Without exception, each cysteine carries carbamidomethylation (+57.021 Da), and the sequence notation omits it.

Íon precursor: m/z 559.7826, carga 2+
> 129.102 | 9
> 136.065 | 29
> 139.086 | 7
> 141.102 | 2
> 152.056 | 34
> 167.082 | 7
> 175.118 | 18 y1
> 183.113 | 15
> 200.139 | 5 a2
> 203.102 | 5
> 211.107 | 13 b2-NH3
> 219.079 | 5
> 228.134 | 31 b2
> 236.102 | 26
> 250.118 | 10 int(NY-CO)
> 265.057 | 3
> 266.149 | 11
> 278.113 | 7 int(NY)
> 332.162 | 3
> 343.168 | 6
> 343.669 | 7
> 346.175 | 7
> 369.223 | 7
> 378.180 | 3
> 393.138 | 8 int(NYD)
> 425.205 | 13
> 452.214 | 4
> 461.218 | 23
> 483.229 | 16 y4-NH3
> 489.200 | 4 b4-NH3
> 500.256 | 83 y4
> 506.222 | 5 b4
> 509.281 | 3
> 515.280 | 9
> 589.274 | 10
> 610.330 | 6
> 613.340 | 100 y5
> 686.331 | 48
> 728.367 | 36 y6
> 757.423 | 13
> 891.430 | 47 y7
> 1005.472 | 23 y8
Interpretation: INYDLPNNR [firm, 99%]
Formula: C48H75N15O16; Monoisotopic mass: 1117.5516 Da; Bond coverage: 6 of 8; Source protein: Eukaryotic initiation factor 4A-III (EIF4A3, P38919); Protein positions: 350-358; Peptide ends: one end was not made by the enzyme; Residues the ladder does not order: P6-N8

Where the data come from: organism=Homo sapiens. Sample details: material: cancer cell line. Protein digestion was performed with trypsin. Tandem mass spectra were obtained on Q Exactive Plus.